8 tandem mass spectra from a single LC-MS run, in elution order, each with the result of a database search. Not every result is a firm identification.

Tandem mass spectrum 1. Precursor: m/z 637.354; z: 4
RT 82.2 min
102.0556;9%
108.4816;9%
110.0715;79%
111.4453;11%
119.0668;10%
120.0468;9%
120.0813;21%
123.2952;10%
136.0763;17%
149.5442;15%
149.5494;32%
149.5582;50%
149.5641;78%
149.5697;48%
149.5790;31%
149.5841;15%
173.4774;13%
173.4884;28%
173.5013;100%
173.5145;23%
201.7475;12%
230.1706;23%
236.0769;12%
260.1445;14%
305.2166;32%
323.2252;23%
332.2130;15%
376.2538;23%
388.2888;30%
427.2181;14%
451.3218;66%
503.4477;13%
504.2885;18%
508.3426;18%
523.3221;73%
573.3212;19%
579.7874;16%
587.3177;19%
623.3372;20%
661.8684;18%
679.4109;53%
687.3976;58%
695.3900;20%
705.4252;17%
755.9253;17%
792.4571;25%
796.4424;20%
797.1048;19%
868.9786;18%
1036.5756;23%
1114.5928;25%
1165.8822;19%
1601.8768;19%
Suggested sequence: [TMTpro]-AFLSSPEHVNRPIN[Deamidated]GNGK[TMTpro]
Estimated confidence: favoured
Not ruled out: [TMTpro]-AFLSSPEHVN[Deamidated]RPINGNGK[TMTpro] (outside chance)
What each peak is for the first candidate:
102.0556,Imm-E
110.0715,Imm-H
120.0813,Imm-F
305.2166,intact tag
376.2538,b1
451.3218,y1
504.2885,y11+++
508.3426,y2
523.3221,b2
587.3177,b8++
623.3372,b14+++
679.4109,y4
687.3976,y10++
705.4252,b4-H2O
755.9253,y11++
792.4571,b5-H2O
868.9786,y13++
1036.5756,b7

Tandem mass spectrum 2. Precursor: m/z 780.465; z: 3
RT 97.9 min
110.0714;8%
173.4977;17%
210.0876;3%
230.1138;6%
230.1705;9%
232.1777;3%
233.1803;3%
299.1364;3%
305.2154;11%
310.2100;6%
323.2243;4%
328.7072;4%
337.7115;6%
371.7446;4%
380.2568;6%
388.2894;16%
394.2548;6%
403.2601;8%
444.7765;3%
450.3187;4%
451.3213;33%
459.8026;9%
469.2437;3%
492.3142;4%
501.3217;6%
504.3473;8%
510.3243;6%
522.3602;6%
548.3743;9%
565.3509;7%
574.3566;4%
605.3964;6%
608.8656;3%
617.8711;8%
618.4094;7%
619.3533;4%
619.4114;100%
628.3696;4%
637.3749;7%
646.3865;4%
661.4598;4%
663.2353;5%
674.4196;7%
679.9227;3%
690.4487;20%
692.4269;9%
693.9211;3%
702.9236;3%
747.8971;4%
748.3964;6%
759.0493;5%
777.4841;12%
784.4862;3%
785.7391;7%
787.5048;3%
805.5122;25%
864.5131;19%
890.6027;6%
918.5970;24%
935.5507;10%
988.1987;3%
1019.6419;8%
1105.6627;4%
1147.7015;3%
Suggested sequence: K[TMTpro]ATSLLTQSGLASSAPAK[TMTpro]
Estimated confidence: probable
Not ruled out: [TMTpro]-KATSLLTQSGLASSAPAK[TMTpro] (outside chance)
What each peak is for the first candidate:
230.1138,int. TQ
305.2154,intact tag
310.2100,y3++
337.7115,b4-H2O++
394.2548,b5-H2O++
403.2601,b5++
451.3213,y1
459.8026,b6++
501.3217,b7-H2O++
504.3473,b2
510.3243,b7++
522.3602,y2
565.3509,b8-H2O++
574.3566,b8++
605.3964,b3
608.8656,b9-H2O++
617.8711,b9++
619.4114,y3
637.3749,b10-H2O++
646.3865,b10++
674.4196,b4-H2O
690.4487,y4
692.4269,b4
693.9211,b11-H2O++
702.9236,b11++
777.4841,y5
787.5048,b5-H2O
805.5122,b5
864.5131,y6
890.6027,a6
918.5970,b6
935.5507,y7
1019.6419,b7
1105.6627,y9
1147.7015,b8

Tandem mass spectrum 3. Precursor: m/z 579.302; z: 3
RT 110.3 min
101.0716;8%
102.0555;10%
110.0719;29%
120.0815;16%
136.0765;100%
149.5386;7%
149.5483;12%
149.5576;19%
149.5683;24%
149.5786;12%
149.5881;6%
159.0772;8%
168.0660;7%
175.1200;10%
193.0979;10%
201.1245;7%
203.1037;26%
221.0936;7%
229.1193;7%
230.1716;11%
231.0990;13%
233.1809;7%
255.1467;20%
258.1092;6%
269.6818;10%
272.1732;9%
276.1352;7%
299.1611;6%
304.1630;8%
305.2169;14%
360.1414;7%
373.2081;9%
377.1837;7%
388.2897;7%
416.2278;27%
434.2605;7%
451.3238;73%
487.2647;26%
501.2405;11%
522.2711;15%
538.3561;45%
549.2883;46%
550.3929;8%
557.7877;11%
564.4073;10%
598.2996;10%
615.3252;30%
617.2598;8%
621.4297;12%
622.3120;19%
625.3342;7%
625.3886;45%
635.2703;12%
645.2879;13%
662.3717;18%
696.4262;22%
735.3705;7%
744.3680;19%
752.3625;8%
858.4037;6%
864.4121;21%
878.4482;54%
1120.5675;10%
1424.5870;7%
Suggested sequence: [TMTpro]-EDLTDLEQAGSPR as its M+1 isotope
Estimated confidence: secure
Not ruled out: none
What each peak is:
101.0716,Imm-Q
102.0555,Imm-E
175.1200,y1
255.1467,y2-NH3
272.1732,y2
299.1611,y6-H2O++
305.2169,intact tag
416.2278,y4
434.2605,b1
487.2647,y5
549.2883,b2
598.2996,y6-NH3
615.3252,y6
662.3717,b3
744.3680,y7
878.4482,b5
1120.5675,b7

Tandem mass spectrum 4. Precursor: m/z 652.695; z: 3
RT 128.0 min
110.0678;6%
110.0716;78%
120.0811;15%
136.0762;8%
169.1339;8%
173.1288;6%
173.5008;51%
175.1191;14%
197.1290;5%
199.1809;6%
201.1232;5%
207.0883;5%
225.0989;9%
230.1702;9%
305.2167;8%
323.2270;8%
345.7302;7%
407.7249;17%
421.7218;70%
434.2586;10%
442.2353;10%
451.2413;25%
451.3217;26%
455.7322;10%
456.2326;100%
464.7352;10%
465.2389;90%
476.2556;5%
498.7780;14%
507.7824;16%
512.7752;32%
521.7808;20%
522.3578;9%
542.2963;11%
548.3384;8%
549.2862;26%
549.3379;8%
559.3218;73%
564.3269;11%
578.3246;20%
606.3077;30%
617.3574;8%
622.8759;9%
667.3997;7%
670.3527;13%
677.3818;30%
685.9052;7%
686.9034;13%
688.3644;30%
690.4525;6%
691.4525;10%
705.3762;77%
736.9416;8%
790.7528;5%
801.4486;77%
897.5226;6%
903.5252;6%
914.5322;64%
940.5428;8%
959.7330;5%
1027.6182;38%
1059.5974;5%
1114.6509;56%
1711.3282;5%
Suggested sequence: [TMTpro]-EN[Deamidated]GVHSLIIEPVTSR
Estimated confidence: secure
Not ruled out: none
What each peak is:
110.0716,Imm-H
169.1339,int. PV-CO
173.1288,int. SL-CO
175.1191,y1
197.1290,int. PV
201.1232,int. SL
207.0883,int. HS-H2O
225.0989,int. HS
305.2167,intact tag
421.7218,b5++
434.2586,b1
456.2326,b6-H2O++
465.2389,b6++
512.7752,b7-H2O++
521.7808,b7++
542.2963,y5-NH3
549.2862,b2
559.3218,y5
578.3246,b8++
606.3077,b3
617.3574,y11-H2O++
670.3527,y6-H2O
677.3818,a4
688.3644,y6
705.3762,b4
801.4486,y7
914.5322,y8
1027.6182,y9
1114.6509,y10

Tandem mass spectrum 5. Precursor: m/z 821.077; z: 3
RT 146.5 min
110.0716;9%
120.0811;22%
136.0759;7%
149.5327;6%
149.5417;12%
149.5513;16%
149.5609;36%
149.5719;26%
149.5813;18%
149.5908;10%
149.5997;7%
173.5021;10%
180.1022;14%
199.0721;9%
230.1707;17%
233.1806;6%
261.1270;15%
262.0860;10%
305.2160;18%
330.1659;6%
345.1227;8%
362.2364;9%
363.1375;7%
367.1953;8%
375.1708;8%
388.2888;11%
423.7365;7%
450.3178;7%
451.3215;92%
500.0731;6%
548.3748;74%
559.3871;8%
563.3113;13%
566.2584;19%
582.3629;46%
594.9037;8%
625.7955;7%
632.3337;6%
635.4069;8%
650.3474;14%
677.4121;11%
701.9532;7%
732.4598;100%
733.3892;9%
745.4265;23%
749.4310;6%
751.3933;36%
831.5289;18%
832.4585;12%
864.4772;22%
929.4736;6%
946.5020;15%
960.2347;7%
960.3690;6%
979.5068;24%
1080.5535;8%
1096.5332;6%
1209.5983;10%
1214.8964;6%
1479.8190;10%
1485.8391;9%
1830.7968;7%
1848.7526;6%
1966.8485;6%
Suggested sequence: [TMTpro]-GSNSTLDTEGTFNSYMK[TMTpro] as its M+1 isotope
Estimated confidence: secure
Not ruled out: none
What each peak is:
120.0811,Imm-F
136.0759,Imm-Y
305.2160,intact tag
330.1659,int. TLD
362.2364,b1
451.3215,y1
563.3113,b3
582.3629,y2
632.3337,b4-H2O
650.3474,b4
733.3892,b5-H2O
745.4265,y3
751.3933,b5
832.4585,y4
864.4772,b6
929.4736,y5-NH3
946.5020,y5
979.5068,b7
1080.5535,b8
1209.5983,b9

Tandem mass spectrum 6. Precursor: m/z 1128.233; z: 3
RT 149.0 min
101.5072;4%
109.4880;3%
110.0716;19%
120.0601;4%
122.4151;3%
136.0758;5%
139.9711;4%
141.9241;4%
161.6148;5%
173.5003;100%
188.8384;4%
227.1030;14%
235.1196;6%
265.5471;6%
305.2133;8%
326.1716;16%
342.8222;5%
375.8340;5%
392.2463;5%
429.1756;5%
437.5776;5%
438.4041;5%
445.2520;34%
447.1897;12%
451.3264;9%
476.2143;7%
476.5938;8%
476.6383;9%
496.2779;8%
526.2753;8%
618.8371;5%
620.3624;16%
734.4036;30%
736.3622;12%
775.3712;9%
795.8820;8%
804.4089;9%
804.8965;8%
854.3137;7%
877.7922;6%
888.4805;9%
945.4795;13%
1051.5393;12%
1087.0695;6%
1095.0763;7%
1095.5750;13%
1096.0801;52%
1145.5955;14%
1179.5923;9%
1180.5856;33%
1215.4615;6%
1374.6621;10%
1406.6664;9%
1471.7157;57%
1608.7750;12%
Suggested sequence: [TMTpro]-SIDNPGYEPEVVAVHPGGDTVAVGGTDGNVR
Estimated confidence: probable
Not ruled out: none
What each peak is:
110.0716,Imm-H
136.0758,Imm-Y
227.1030,int. EP
235.1196,int. HP
305.2133,intact tag
326.1716,int. PEV
392.2463,b1
445.2520,y4
447.1897,int. PGYE
496.2779,int. PEVVA
620.3624,b3
734.4036,b4
736.3622,y16++
775.3712,y8
795.8820,y17-H2O++
804.8965,y17++
888.4805,b6
945.4795,y10
1051.5393,b7
1145.5955,y12
1180.5856,b8
1374.6621,y15
1406.6664,b10
1471.7157,y16
1608.7750,y17

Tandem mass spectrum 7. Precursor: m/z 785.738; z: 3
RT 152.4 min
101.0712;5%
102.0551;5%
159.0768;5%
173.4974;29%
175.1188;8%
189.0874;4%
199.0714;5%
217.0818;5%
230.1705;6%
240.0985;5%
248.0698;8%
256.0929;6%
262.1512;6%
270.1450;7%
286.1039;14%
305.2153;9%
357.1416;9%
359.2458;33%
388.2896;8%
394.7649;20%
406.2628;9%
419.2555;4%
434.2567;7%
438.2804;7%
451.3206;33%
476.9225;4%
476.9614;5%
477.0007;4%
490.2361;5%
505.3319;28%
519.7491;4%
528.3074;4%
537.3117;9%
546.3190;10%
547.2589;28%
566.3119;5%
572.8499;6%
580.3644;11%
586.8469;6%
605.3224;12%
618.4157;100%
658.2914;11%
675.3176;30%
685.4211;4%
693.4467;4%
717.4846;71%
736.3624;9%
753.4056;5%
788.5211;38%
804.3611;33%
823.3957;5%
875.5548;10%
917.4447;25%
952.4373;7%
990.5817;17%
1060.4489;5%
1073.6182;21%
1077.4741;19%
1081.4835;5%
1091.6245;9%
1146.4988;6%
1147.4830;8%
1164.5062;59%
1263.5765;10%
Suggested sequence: [TMTpro]-TVLVASDTVSC[Carbamidomethyl]LEQGNNSR as its M+1 isotope
Estimated confidence: secure
Not ruled out: none
What each peak is:
101.0712,Imm-Q
102.0551,Imm-E
159.0768,int. AS
175.1188,y1
189.0874,int. DT-CO
199.0714,int. DT-H2O
217.0818,int. DT
248.0698,int. SC[Carbamidomethyl]
262.1512,y2
305.2153,intact tag
406.2628,b1
490.2361,y4
505.3319,b2
547.2589,y5
618.4157,b3
658.2914,y6-NH3
675.3176,y6
717.4846,b4
788.5211,b5
804.3611,y7
875.5548,b6
917.4447,y8
990.5817,b7
1060.4489,y9-NH3
1073.6182,b8-H2O
1077.4741,y9
1091.6245,b8
1146.4988,y10-H2O
1147.4830,y10-NH3
1164.5062,y10
1263.5765,y11

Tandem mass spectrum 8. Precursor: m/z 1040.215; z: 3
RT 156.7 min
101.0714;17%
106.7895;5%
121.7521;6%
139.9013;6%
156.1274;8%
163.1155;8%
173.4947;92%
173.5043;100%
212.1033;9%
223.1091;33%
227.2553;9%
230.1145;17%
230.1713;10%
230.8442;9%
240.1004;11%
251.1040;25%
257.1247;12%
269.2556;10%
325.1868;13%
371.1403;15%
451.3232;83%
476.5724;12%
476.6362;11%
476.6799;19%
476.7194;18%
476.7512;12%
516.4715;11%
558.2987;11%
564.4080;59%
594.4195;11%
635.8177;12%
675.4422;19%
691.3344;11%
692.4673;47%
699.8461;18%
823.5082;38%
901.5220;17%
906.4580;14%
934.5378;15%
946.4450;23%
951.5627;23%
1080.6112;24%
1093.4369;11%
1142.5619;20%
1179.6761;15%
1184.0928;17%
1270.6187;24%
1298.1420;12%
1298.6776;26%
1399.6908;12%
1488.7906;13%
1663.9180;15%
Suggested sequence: NPSTNFREPVQQLTQAQVEQMQLK[TMTpro]
Estimated confidence: secure
Not ruled out: none
What each peak is:
101.0714,Imm-Q
212.1033,b2
230.1145,int. TQ
257.1247,int. QQ
325.1868,int. PVQ
451.3232,y1
564.4080,y2
635.8177,b11++
675.4422,y3-NH3
691.3344,b12-NH3++
692.4673,y3
699.8461,b12++
823.5082,y4
906.4580,b16++
934.5378,y5-NH3
946.4450,b8
951.5627,y5
1080.6112,y6
1142.5619,b10
1179.6761,y7
1270.6187,b11

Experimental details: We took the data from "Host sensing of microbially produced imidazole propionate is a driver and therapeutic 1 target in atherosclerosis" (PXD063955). Sample from Mus musculus. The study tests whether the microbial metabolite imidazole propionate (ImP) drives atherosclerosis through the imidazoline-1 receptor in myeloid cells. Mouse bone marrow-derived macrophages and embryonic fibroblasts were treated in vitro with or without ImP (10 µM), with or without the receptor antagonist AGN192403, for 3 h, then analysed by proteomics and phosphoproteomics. Peptides were produced with trypsin as the protease. The instrument in this experiment was Orbitrap Fusion; ions were fragmented by HCD.